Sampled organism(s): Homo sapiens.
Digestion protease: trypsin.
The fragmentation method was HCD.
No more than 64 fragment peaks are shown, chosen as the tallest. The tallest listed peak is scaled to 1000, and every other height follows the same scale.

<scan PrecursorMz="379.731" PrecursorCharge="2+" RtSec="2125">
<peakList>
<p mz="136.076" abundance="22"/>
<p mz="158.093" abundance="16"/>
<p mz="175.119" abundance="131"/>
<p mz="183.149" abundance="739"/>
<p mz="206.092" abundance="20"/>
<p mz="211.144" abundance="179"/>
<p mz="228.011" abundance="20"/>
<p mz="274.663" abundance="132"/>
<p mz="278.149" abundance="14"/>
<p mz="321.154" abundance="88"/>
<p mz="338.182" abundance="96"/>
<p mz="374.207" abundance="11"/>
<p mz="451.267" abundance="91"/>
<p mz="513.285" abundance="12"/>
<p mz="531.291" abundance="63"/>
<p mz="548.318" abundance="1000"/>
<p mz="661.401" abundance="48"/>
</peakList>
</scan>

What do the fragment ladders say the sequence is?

Neutral precursor mass: 757.447 Da, from m/z 379.731 at charge 2+.

y series from the C-terminal end, starting value H2O + H+ (19.018):
y1 175.119: +156.101 = R
y2 338.182: +163.063 = Y
y3 451.267: +113.085 = L/I
y4 548.318: +97.051 = P
y5 661.401: +113.083 = L/I
Gap between the last y ion and the whole peptide (MH+): 97.05 = P

The peptide assignment is PLPIYR, for which the calculated mass is 757.449 Da. Caveat: nothing in these steps tells L from I.

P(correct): 95%
Annotated peaks: 175.119 (y1), 338.182 (y2), 451.267 (y3), 548.318 (y4), 274.663 (y4++), 661.401 (y5), 211.144 (b2), 158.093 (y1-NH3), 321.154 (y2-NH3), 531.291 (y4-NH3), 183.149 (a2), 374.207 (PIY internal), 136.076 (Y immonium)